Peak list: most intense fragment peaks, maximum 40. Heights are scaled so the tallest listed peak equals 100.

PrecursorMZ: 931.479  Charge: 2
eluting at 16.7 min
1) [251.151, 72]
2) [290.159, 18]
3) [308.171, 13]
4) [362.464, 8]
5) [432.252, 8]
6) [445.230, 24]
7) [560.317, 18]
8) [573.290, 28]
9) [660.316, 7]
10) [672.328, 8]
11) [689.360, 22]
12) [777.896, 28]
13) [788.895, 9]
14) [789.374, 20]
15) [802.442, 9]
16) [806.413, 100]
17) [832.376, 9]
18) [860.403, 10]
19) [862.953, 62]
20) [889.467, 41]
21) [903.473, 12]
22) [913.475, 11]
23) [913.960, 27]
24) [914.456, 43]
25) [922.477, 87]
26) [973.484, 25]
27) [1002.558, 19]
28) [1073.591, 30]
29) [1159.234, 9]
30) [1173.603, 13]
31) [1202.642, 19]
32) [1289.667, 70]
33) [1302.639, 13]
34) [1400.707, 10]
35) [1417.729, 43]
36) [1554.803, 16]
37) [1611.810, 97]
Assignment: HLGHQSEALSIEQGSLR - 99%
Modified residues: none | Formula: C78H128N26O27 | Theoretical neutral mass: 1860.9442 Da | Intensity explained: 88% | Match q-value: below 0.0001 | Organism: Myxococcus xanthus
Annotation: 251.15 = b2, 290.16 = b3-H2O, 308.17 = b3, 432.25 = y4, 445.23 = b4, 560.32 = y5, 573.29 = b5, 660.32 = b6, 672.33 = y6-NH3, 689.36 = y6, 777.90 = y14++, 789.37 = b7, 802.44 = y7, 806.41 = y15++, 860.40 = b8, 862.95 = y16++, 889.47 = y8, 922.48 = prec-H2O++, 973.48 = b9, 1002.56 = y9, 1073.59 = y10, 1173.60 = b11, 1202.64 = y11, 1289.67 = y12, 1302.64 = b12, 1400.71 = y13-NH3, 1417.73 = y13, 1554.80 = y14, 1611.81 = y15

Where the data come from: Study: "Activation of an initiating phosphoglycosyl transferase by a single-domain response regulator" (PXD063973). The sample was sourced from Myxococcus xanthus DK 1622. The sample: strain: DK1622 background; material: cells. Proteins were digested with trypsin. MS2 spectra: HCD, acquired on Orbitrap Exploris 480.